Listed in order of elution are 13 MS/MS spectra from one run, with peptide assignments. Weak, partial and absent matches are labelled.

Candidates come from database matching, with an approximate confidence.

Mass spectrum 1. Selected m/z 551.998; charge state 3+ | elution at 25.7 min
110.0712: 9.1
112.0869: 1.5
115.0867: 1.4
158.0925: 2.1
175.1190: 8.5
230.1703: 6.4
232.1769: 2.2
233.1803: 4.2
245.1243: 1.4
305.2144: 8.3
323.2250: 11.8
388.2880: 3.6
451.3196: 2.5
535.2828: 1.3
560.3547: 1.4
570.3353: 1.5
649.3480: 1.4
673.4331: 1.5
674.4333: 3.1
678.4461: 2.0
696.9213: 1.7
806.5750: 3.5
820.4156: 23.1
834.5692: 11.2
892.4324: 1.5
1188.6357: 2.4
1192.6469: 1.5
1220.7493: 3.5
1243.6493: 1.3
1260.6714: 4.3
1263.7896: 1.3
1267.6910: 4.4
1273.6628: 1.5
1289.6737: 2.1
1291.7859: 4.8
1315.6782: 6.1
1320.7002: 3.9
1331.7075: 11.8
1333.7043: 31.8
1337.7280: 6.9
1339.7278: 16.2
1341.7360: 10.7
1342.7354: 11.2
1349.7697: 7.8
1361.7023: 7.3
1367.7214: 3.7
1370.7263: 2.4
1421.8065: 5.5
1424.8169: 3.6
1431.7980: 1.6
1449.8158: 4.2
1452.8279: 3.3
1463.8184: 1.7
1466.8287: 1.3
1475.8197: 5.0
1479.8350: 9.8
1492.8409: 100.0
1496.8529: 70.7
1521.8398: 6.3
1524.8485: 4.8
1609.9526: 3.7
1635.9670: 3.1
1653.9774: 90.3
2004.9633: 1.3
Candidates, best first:
1. (tmtpro)-PK(tmtpro)PSTTATSR [85%]
Elemental formula: C59[13C]14H126N16[15N]4O22; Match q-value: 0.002; Order not fixed by the main ion series: P1-K2, P3-T5
Identified fragments: immonium R-NH3 at 112.09, y1-NH3 at 158.09, y1 at 175.12, y2-NH3 at 245.12, whole tag at 305.21, y5 at 535.28, b5^2 at 560.35, b8^2 at 696.92, a2 at 806.58, y8 at 820.42, b2 at 834.57, b6 at 1220.75, a7 at 1263.79, b7 at 1291.79, precursor at 1653.98

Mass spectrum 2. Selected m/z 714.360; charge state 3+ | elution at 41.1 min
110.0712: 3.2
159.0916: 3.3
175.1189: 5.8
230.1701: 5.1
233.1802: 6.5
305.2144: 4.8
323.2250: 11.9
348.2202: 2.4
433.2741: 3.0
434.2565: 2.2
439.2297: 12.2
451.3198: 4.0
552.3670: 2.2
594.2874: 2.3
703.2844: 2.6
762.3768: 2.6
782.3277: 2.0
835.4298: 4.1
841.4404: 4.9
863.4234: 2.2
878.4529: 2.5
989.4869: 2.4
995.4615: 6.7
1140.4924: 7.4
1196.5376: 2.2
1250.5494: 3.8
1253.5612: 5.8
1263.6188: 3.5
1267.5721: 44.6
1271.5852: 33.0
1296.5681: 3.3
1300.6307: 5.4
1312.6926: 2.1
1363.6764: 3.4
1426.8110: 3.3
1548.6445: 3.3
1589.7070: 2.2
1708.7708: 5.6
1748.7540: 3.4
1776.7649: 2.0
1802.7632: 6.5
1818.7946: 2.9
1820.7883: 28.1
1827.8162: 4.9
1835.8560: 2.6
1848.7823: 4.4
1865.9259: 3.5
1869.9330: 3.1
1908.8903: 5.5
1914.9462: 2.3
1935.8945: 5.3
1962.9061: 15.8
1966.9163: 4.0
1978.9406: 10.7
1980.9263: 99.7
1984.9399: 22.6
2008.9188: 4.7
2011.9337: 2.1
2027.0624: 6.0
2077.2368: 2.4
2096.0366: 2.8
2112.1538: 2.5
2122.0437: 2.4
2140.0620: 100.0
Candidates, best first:
1. (tmtpro)-QTNTELTADC(cam)ETK(tmtpro) + a sodium ion in place of a proton (+21.982 Da) (site open) [40%]
Identified fragments: whole tag at 305.21, b1 at 433.27, y1 at 451.32, y2 at 552.37, y4 at 841.44, b5 at 878.45, y8 at 1263.62, b9 at 1300.63, b11 at 1589.71

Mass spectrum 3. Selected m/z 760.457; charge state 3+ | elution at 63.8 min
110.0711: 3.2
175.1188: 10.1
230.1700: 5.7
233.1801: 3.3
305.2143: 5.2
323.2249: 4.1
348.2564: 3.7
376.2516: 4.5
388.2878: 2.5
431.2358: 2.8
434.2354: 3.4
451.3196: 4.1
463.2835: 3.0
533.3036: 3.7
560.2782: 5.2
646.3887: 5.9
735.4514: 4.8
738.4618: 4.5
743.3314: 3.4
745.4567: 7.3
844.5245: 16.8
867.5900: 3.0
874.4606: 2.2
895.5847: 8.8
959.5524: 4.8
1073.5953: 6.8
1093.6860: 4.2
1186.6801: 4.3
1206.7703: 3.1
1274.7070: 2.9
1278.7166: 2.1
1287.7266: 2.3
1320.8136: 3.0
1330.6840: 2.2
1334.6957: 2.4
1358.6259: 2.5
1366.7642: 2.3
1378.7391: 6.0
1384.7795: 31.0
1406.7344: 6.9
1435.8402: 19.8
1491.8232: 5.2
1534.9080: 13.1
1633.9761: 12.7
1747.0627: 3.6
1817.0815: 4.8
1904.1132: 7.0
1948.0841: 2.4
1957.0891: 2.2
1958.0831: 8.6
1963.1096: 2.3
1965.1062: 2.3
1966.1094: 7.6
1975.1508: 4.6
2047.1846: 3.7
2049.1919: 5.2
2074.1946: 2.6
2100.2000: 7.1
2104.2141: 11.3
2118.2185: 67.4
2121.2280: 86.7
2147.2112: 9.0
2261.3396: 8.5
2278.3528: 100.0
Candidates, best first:
1. (tmtpro)-ASK(tmtpro)PTLNDVVIVSATR [99%]
Elemental formula: C88[13C]14H177N23[15N]4O30; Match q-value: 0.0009; Order not fixed by the main ion series: S13-T15
Identified fragments: y1 at 175.12, whole tag at 305.21, a1 at 348.26, b1 at 376.25, y4 at 434.24, b2 at 463.28, y5 at 533.30, y6 at 646.39, y7 at 745.46, y8 at 844.52, a3 at 867.59, b3 at 895.58, y9 at 959.55, y10 at 1073.60, b5 at 1093.69, y11 at 1186.68, b6 at 1206.77, y12 at 1287.73, b7 at 1320.81, y13-H2O at 1366.76, y13 at 1384.78, b8 at 1435.84, b9 at 1534.91, b10 at 1633.98, b11 at 1747.06, y14 at 1817.08, y15 at 1904.11

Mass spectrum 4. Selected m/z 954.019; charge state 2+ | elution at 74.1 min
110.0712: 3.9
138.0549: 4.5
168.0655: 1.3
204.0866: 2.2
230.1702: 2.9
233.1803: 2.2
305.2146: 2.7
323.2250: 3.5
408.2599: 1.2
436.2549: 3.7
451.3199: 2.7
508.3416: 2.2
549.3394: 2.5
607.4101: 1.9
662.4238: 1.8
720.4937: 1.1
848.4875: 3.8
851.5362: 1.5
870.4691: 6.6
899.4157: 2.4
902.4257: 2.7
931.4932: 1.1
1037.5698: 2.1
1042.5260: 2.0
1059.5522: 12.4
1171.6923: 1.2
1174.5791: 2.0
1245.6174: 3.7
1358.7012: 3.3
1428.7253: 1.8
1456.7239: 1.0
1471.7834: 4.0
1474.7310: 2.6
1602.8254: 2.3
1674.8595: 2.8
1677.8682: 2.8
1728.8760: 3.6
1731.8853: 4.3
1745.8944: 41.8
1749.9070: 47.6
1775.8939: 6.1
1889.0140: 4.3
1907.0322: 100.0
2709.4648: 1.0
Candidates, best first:
1. (tmtpro)-MLLADQGQSWK(tmtpro) with a sodium ion in place of a proton (+21.982 Da); the site is not settled [40%]
Identified fragments: whole tag at 305.21, a1 at 408.26, b1 at 436.25, y1 at 451.32, b2 at 549.34, b3 at 662.42, b5 at 870.47, y6 at 1037.57, y7 at 1174.58, y8 at 1245.62, y9 at 1358.70, a10 at 1428.73, b10 at 1456.72, y10 at 1471.78, precursor at 1907.03

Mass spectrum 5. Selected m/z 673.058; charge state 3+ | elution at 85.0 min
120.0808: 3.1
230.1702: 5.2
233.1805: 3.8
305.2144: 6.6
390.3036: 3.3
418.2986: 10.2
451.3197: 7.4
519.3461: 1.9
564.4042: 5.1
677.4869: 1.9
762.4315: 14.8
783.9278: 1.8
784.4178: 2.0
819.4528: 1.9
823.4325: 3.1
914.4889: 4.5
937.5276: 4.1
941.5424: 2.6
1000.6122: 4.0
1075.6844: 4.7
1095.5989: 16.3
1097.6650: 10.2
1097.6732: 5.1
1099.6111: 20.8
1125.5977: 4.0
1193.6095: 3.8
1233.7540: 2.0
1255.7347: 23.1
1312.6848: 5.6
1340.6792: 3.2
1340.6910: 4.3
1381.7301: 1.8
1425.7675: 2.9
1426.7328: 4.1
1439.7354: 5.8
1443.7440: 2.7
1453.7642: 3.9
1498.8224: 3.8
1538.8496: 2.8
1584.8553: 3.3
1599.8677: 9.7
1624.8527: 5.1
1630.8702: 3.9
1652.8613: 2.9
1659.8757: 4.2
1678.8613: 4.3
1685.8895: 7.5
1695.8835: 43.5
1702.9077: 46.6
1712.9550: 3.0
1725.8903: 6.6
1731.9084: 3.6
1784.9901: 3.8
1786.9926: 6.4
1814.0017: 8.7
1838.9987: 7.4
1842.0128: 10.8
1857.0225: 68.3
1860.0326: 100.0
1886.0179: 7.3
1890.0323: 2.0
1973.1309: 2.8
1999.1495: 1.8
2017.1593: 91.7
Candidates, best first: no peptide assigned

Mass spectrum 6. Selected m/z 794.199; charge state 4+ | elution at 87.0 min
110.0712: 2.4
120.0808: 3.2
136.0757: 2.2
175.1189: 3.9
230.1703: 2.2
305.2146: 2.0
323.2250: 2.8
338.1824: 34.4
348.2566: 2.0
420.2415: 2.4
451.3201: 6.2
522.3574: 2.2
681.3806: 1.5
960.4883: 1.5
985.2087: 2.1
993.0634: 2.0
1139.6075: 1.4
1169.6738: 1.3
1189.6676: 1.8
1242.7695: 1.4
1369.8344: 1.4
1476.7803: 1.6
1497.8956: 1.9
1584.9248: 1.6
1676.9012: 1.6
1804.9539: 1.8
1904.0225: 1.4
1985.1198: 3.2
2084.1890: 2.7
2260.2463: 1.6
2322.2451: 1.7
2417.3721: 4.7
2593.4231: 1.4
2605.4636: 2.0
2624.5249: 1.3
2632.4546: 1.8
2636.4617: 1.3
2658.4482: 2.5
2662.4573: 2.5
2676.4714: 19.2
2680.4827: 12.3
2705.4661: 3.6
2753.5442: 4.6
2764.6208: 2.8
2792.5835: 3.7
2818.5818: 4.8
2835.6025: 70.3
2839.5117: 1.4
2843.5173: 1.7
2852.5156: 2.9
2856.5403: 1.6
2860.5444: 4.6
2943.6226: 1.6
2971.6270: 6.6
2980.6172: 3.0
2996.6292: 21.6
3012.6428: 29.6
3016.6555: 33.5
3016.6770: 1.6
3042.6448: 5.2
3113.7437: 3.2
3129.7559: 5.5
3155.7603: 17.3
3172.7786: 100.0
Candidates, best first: no reliable match

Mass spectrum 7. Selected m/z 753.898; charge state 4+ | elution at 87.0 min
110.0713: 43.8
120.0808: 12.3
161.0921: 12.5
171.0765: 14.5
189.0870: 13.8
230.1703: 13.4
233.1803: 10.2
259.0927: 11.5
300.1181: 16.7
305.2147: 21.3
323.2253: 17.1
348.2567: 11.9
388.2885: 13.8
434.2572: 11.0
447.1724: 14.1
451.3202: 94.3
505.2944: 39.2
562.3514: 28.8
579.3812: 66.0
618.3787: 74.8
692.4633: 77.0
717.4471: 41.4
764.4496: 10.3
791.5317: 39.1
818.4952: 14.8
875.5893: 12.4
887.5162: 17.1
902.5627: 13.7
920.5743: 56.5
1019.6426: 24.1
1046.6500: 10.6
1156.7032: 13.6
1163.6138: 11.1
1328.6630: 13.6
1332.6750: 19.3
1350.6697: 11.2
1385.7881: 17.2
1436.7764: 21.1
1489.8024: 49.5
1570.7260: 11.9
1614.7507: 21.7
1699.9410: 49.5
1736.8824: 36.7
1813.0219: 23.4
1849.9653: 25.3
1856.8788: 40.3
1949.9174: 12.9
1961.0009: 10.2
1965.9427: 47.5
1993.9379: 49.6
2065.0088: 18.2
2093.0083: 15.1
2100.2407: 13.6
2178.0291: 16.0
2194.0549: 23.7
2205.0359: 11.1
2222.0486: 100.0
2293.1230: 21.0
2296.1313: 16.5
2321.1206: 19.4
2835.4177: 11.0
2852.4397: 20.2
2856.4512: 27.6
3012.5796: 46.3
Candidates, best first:
1. (tmtpro)-EAIVTSEELGQDLEHVEVLQK(tmtpro) + a calcium ion in place of two protons (+37.947 Da) (site open) [90%]
Identified fragments: immonium H at 110.07, internal-TS-CO at 161.09, internal-TS-H2O at 171.08, internal-TS at 189.09, internal-EE at 259.09, whole tag at 305.21, b1 at 434.26, internal-TSEE at 447.17, y1 at 451.32, b2 at 505.29, y2-NH3 at 562.35, y2 at 579.38, b3 at 618.38, y3 at 692.46, b4 at 717.45, y4 at 791.53, b5 at 818.50, b6-H2O at 887.52, y5-H2O at 902.56, y5 at 920.57, y6 at 1019.64, y7 at 1156.70, b8 at 1163.61, b12 at 1614.75, y12 at 1736.88, y13 at 1849.97, b14 at 1856.88, y14-H2O at 1961.00, a15 at 1965.94, b15 at 1993.94, a16 at 2065.01, b16 at 2093.01, a17 at 2194.05, b17-NH3 at 2205.04, b17 at 2222.05, a18 at 2293.12, y17 at 2296.13, b18 at 2321.12, precursor at 3012.58

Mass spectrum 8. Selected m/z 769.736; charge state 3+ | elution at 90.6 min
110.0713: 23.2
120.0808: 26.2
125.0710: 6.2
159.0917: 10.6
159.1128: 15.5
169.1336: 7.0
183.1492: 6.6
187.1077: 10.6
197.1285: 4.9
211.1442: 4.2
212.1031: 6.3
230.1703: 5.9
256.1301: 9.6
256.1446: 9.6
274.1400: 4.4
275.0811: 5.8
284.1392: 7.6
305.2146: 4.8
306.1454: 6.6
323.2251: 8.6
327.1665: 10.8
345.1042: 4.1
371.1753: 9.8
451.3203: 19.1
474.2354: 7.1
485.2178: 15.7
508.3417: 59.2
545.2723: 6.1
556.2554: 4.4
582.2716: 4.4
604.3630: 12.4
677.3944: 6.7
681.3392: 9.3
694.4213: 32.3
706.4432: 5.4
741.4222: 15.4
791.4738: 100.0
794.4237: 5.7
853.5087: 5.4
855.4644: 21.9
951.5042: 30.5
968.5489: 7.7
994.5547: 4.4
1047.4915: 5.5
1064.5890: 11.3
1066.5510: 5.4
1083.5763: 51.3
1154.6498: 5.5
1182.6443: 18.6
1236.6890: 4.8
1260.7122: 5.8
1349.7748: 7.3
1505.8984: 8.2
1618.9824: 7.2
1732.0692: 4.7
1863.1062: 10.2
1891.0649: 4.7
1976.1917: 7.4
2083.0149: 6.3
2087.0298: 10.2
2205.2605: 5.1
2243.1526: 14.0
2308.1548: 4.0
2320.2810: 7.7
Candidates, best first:
1. SVSAFAPIC(cam)NPVLC(cam)PWGK(tmtpro) [99%]
Elemental formula: C99[13C]7H164N24[15N]2O27S2; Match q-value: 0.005; Order not fixed by the main ion series: S1-V2, A4-N10, P11-V12
Identified fragments: immonium F at 120.08, immonium W at 159.09, a2 at 159.11, internal-PV-CO at 169.13, internal-PI-CO at 183.15, b2 at 187.11, internal-PV at 197.13, internal-PI at 211.14, internal-NP at 212.10, b3-H2O at 256.13, internal-PW-CO at 256.14, b3 at 274.14, internal-C(cam)N at 275.08, internal-PW at 284.14, whole tag at 305.21, internal-SAF at 306.15, b4-H2O at 327.17, internal-PIC(cam) at 371.18, y1 at 451.32, b5-H2O at 474.24, internal-PIC(cam)N at 485.22, y2 at 508.34, b6-H2O at 545.27, internal-PIC(cam)NP at 582.27, y3-NH3 at 677.39, internal-PIC(cam)NPV at 681.34, y3 at 694.42, y4 at 791.47, y5 at 951.50, b10 at 1047.49, y6 at 1064.59, y8 at 1260.71

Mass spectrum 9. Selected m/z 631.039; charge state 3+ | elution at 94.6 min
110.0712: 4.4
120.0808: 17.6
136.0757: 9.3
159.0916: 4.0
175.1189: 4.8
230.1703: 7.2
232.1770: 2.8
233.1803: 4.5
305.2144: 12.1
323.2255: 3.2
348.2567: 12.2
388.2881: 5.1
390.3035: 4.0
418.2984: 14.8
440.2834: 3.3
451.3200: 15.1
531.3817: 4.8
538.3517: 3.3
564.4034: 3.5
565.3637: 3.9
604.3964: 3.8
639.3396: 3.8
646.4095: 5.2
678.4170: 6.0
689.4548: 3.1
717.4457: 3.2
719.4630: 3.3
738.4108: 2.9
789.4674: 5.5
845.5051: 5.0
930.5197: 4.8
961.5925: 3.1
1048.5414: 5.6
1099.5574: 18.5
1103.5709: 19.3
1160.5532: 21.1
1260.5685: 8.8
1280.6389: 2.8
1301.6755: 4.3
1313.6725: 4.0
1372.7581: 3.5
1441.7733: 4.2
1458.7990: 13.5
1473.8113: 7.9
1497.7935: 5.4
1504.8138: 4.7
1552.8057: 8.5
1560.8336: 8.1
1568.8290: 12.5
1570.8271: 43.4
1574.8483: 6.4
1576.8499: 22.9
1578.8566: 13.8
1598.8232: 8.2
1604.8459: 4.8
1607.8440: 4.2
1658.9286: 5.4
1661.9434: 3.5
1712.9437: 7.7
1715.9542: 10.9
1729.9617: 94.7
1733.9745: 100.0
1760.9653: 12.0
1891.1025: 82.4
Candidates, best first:
1. (tmtpro)-LTSLLEETLNK(tmtpro) with a sodium ion in place of a proton (+21.982 Da); the site is not settled [40%]
Identified fragments: whole tag at 305.21, a1 at 390.30, b1 at 418.30, y1 at 451.32, y2 at 565.36, b4 at 719.46, y5 at 930.52, b6 at 961.59, y9 at 1372.76, y10 at 1473.81, precursor at 1891.10

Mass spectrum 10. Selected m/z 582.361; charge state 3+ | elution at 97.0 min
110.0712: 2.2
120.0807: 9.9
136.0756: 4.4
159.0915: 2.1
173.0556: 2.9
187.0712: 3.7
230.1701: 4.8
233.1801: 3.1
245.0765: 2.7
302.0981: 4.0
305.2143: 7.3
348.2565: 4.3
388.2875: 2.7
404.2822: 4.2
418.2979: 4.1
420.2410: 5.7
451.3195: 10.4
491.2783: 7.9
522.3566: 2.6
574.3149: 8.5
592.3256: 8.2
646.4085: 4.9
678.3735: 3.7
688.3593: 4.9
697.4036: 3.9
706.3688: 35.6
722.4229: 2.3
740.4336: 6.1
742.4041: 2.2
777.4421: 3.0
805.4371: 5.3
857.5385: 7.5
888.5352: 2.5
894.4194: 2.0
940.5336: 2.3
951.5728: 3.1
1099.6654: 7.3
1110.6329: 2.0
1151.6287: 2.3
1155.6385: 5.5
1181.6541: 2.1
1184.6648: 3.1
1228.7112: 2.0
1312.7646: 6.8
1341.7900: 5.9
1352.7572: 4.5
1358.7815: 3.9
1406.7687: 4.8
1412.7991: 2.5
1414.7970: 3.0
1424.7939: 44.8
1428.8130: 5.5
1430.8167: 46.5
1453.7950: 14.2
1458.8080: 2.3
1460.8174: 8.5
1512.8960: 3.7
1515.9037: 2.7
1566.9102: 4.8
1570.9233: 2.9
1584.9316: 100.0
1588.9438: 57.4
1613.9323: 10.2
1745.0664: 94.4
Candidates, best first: no peptide assigned

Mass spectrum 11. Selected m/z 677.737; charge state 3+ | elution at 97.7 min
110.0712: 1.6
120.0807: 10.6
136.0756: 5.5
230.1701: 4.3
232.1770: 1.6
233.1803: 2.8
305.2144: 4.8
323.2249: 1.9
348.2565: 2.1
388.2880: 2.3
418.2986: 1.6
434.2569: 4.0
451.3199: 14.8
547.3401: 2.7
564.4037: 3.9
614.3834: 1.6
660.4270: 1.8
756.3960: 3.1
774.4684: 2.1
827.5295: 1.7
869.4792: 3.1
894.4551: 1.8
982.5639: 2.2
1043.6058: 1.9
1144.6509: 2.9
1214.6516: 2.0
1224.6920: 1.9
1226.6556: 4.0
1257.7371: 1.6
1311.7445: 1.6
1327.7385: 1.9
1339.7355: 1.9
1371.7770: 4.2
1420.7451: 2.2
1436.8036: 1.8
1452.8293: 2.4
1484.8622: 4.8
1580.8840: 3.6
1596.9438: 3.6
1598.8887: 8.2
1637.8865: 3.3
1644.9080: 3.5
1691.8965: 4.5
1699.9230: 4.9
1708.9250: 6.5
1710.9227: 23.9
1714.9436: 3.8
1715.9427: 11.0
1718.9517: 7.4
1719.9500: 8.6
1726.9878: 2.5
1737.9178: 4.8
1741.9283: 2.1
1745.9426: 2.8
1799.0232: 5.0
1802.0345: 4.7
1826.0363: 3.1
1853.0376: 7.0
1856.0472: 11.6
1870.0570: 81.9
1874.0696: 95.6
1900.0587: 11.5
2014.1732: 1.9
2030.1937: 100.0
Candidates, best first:
1. (tmtpro)-EILNLTSELLQK(tmtpro) + a sodium ion in place of a proton (+21.982 Da) (site open) [40%]
Identified fragments: whole tag at 305.21, b1 at 434.26, y1 at 451.32, b2 at 547.34, b3 at 660.43, b4 at 774.47, y6 at 1043.61, y7 at 1144.65, b8 at 1226.66, y8 at 1257.74, a9 at 1311.74, b9 at 1339.74, y9 at 1371.78, b10 at 1452.83, y10 at 1484.86, b11 at 1580.88

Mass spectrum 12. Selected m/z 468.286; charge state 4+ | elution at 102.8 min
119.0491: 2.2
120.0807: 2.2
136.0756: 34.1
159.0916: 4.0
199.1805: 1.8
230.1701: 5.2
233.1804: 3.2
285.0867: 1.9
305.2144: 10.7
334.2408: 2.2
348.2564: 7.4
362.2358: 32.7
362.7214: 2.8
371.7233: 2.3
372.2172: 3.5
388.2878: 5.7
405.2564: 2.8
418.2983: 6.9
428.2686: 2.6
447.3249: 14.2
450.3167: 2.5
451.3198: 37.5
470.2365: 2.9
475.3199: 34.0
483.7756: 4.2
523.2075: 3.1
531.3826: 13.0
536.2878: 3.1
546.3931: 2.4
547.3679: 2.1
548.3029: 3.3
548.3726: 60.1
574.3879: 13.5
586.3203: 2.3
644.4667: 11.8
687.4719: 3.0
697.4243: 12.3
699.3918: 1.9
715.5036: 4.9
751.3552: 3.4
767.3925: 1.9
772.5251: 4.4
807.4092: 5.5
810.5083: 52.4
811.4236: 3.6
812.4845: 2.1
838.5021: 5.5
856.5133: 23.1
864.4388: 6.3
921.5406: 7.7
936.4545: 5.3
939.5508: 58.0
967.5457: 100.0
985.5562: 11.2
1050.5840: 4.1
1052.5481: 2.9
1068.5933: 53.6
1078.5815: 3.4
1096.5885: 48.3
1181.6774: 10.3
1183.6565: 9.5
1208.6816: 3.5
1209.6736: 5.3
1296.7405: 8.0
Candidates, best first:
1. (tmtpro)-GIVLLEELLPK(tmtpro) with a calcium ion in place of two protons (+37.947 Da) (unlocalised) [90%]
Identified fragments: whole tag at 305.21, a1 at 334.24, b1 at 362.24, a2 at 447.32, y1 at 451.32, b2 at 475.32, internal-LLE(ca)E at 523.21, a3 at 546.39, y2 at 548.37, b3 at 574.39, b4 at 687.47, a6 at 939.55, b6 at 967.55, a7 at 1068.59, b7-H2O at 1078.58, b7 at 1096.59, a8 at 1181.68, y7 at 1183.66, b8 at 1209.67, y8 at 1296.74

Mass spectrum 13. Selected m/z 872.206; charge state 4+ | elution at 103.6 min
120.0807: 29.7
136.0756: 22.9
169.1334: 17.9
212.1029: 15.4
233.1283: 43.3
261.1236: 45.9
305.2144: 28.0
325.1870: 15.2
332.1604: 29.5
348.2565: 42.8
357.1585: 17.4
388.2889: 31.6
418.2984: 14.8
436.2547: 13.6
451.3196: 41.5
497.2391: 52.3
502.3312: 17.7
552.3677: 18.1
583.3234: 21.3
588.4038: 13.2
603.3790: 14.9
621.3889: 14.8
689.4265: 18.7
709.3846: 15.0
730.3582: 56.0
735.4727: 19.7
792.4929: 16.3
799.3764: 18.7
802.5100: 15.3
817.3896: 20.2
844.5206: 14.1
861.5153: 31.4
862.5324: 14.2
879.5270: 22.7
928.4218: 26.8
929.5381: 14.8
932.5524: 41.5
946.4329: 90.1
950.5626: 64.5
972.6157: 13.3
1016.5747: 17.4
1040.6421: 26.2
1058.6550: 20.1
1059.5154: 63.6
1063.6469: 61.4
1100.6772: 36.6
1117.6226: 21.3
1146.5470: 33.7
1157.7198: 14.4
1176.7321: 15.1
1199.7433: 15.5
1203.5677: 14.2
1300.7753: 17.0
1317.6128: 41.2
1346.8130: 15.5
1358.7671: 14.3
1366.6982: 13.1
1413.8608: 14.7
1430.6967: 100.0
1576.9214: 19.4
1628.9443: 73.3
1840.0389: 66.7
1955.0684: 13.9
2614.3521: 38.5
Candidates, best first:
1. (tmtpro)-MFM(ox)SELSGNIIDIC(cam)PVGALTSK(tmtpro)PYAF [99%]
Elemental formula: C145[13C]14H251N31[15N]4O45S3; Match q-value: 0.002; Order not fixed by the main ion series: I11-V16, G17-L19, P23-F26
Identified fragments: immonium F at 120.08, immonium Y at 136.08, whole tag at 305.21, internal-PVGA at 325.19, internal-PYA at 332.16, internal-C(cam)PV at 357.16, b1 at 436.25, y4 at 497.24, b2 at 583.32, internal-TSK(tmtpro)-H2O at 603.38, internal-TSK(tmtpro) at 621.39, b3 at 730.36, b4-H2O at 799.38, b4 at 817.39, b5-H2O at 928.42, y5 at 929.54, b5 at 946.43, y6 at 1016.57, b6 at 1059.52, y7 at 1117.62, b7 at 1146.55, b8 at 1203.57, b9 at 1317.61, y10 at 1358.77, b10-CH4SO at 1366.70, b10 at 1430.70

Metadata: The sample was obtained from Rattus norvegicus. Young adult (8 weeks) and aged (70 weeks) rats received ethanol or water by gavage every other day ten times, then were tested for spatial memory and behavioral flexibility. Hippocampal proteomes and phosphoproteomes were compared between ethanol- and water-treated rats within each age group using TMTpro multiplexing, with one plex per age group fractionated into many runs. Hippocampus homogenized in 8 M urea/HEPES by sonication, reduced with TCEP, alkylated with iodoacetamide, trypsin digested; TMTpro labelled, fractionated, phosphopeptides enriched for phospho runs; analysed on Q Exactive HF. Recorded for this sample: material: hippocampus; time: aged (70 weeks old at start); tmt mix: ethanol gavage and water gavage rats; fraction: 14. Proteins were digested with trypsin. The data come from Q Exactive HF.